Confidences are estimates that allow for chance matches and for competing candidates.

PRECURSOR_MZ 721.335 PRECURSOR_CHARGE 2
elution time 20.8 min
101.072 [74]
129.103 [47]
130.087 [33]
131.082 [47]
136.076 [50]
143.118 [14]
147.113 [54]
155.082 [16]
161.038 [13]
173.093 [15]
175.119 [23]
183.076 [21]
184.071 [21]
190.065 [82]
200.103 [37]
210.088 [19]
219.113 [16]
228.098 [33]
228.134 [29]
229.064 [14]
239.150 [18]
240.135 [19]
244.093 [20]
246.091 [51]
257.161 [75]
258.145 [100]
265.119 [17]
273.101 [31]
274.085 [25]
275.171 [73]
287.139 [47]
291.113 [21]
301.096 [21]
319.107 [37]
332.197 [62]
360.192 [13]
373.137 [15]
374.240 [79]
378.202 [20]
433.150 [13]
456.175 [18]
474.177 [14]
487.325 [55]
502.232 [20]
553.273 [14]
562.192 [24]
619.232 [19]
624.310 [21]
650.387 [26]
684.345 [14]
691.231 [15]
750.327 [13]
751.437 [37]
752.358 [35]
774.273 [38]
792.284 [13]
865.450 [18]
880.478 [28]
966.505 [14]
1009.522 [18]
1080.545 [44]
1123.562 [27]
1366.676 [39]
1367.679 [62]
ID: [+57.0215]-C[+57.0215]TNEETYLVQK
How sure: 75%
Fragment ions: 101.07 is immonium Q | 129.10 is y1-H2O | 130.09 is y1-NH3 | 136.08 is immonium Y | 147.11 is y1 | 190.07 is a1 | 228.13 is int(VQ) | 244.09 is int(NE) | 257.16 is y2-H2O | 258.15 is y2-NH3 | 265.12 is int(TY) | 275.17 is y2 | 291.11 is a2 | 301.10 is b2-H2O | 319.11 is b2 | 360.19 is int(TYL-H2O) | 373.14 is int(NEE) | 374.24 is y3 | 378.20 is int(TYL) | 433.15 is b3 | 487.33 is y4 | 562.19 is b4 | 650.39 is y5 | 691.23 is b5 | 751.44 is y6 | 774.27 is b6-H2O | 792.28 is b6 | 880.48 is y7 | 1009.52 is y8 | 1123.56 is y9

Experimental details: The sample originates from Methylomonas sp. Proteins were proteolysed with trypsin. The mass spectrometer used was Q Exactive Plus, with HCD as the fragmentation method.